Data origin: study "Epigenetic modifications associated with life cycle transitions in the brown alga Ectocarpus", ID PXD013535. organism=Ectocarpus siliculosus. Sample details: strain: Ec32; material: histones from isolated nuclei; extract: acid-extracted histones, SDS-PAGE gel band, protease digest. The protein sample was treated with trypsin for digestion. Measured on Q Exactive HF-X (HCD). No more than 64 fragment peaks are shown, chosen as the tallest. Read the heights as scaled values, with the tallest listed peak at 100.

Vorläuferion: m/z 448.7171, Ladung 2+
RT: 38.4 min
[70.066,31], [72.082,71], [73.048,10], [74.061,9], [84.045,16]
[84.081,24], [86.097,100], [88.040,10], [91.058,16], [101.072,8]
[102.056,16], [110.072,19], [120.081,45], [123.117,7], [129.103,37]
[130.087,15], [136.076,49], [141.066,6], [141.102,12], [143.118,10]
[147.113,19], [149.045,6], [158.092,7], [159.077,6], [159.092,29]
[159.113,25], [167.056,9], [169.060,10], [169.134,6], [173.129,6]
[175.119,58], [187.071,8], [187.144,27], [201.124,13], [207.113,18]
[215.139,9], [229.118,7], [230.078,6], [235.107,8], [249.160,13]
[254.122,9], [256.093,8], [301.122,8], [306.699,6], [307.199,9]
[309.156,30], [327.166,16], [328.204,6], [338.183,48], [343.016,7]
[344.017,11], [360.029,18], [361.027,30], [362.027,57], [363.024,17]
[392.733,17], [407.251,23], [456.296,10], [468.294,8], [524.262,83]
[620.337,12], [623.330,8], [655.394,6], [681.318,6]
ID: EGSVWYR (confidence 98%)
PTMs: none
Molecular formula: C41H57N11O12
Monoisotopic mass: 895.4188 Da
Share of listed intensity explained: 33%
Cleavages seen: 5 of 6
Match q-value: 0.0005
Source protein: Lysophospholipase, monoglyceride lipase (Esi_0042_0053, D7G0W7)
Residues: 61-67
Protein's organism: Ectocarpus siliculosus
Fragment matches:
| m/z | ion |
|---|---|
| 72.08 | immonium V |
| 84.05 | immonium E-H2O |
| 102.06 | a1 |
| 136.08 | immonium Y |
| 158.09 | y1-NH3 |
| 159.08 | a2 |
| 159.09 | immonium W |
| 169.06 | b2-H2O |
| 175.12 | y1 |
| 187.07 | b2 |
| 256.09 | b3-H2O |
| 338.18 | y2 |
| 524.26 | y3 |
| 623.33 | y4 |